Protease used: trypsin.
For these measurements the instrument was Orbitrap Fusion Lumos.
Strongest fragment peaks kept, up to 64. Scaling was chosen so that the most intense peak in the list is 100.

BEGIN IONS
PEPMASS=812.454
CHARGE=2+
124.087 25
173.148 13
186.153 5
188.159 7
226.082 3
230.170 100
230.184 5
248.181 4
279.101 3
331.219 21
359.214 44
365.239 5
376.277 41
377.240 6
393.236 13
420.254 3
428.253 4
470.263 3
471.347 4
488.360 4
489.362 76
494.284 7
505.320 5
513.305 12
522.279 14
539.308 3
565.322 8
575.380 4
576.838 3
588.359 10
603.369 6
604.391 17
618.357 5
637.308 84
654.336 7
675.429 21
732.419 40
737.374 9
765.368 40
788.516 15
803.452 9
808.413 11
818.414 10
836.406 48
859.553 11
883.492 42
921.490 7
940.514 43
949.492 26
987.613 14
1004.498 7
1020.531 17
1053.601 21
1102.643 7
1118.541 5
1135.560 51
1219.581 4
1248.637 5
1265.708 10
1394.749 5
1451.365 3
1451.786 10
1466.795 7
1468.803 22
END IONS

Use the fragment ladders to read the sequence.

Neutral precursor mass: 1622.893 Da, from m/z 812.454 at charge 2+.

y ladder (C-terminus first), start = water + proton (19.018):
y1 376.277: +357.259 = K(+229.16)
y2 489.362: +113.085 = L/I
y3 604.391: +115.029 = D
y4 675.429: +71.038 = A
y5 788.516: +113.087 = L/I
y6 859.553: +71.037 = A
y7 987.613: +128.060 = Q
y8 1102.643: +115.030 = D
y9 1265.708: +163.065 = Y
How far from the last y ion to MH+? 358.19 = E with the terminal +229.16

b series, N-terminal end first, starting from the mass of a proton (1.007):
b1 359.214: +358.207 = E with the terminal +229.16
b2 522.279: +163.065 = Y
b3 637.308: +115.029 = D
b4 765.368: +128.060 = Q
b5 836.406: +71.038 = A
b6 949.492: +113.086 = L/I
b7 1020.531: +71.039 = A
b8 1135.560: +115.029 = D
b9 1248.637: +113.077 = L/I
Delta mass, final b ion to full peptide (MH+ minus water): 357.25 = K(+229.16)

The peptide comes out as (+229.16)-EYDQALADLK(+229.16), calculated mass 1622.892 Da. The ladders do not distinguish L from I.

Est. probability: 99%
Peak labels:
376.277: y1
489.362: y2
604.391: y3
675.429: y4
788.516: y5
859.553: y6
987.613: y7
1102.643: y8
1265.708: y9
359.214: b1
522.279: b2
637.308: b3
765.368: b4
836.406: b5
949.492: b6
1020.531: b7
1135.560: b8
1248.637: b9
1118.541: b8-NH3
331.219: a1
494.284: a2
737.374: a4
808.413: a5
921.490: a6
803.452: parent-H2O++
279.101: int(YD)
230.170: intact tag